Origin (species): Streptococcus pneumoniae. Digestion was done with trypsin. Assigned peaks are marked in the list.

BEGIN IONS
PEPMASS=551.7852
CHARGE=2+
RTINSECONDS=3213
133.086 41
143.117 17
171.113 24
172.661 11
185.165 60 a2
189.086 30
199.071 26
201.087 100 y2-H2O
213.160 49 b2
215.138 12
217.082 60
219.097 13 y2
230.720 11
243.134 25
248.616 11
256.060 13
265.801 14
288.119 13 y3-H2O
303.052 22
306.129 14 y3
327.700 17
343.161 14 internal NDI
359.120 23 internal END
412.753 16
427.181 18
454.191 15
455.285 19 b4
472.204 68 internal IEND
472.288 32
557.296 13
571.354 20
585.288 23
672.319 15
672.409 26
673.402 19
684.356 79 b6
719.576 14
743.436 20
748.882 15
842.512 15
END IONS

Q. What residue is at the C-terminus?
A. A = alanine.

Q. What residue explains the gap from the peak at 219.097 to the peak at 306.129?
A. With a residue mass of 87.032, serine (S) matches the gap of 87.032.

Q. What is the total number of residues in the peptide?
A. 10 residues in total.

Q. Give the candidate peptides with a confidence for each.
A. VIIENDISEA
Reliability: 99%

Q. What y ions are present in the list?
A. y2 and y3.

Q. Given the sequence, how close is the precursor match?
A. The computed m/z is 551.7850; the error is therefore +0.4 ppm.

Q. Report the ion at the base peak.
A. The signal at m/z 201.087 is annotated y2-H2O: the last 2 residues (EA), charge 1+ after loss of water.

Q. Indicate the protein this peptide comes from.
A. Alcohol dehydrogenase (adh, A0A4J1UZT6), residues 349 to 358 (shared; other genes: 1).